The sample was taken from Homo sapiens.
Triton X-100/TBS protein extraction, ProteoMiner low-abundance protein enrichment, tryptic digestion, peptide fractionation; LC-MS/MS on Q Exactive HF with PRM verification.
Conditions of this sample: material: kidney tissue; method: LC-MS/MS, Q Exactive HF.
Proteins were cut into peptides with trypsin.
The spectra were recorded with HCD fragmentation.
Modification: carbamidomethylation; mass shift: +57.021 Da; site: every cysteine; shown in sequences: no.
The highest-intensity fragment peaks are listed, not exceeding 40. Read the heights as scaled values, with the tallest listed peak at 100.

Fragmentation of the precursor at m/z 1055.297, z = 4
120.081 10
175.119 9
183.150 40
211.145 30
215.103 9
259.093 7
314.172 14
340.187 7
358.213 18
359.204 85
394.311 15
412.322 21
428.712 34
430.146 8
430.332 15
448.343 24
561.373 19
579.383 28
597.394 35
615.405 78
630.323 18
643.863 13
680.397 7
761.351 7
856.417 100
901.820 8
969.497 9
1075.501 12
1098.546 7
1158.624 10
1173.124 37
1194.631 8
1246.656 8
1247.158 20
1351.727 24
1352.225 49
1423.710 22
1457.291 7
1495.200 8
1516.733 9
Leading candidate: VDVFNAN[Deamidated]SNLSSGPLPIFPLEQLVNKPVEELPEGVDPSR
Conf.: about even
Lower-ranked matches: VDVFN[Deamidated]ANSNLSSGPLPIFPLEQLVNKPVEELPEGVDPSR (less likely); VDVFNANSN[Deamidated]LSSGPLPIFPLEQLVNKPVEELPEGVDPSR (less likely)
The site of the modification is ambiguous.
Source protein: Villin-1 (VIL1, P09327)
Residues: 750-788
Neutral mass: 4217.159 Da
Fragment annotation for the first candidate:
mz,ion
856.42,y8
359.20,y3
1352.23,y24 2+ isotope
183.15,int. PL-CO
1173.12,y21 2+
428.71,y8 2+
211.15,int. PL
1351.73,y24 2+
1423.71,y13
1247.16,y22 2+ isotope
630.32,y6
358.21,int. PIF
314.17,b3
1075.50,b10
120.08,immonium F
175.12,y1
215.10,b2
1516.73,b15
969.50,y9
1246.66,y22 2+
1098.55,y10
259.09,int. EE
680.40,int. PLEQLV
761.35,b7
340.19,int. PLE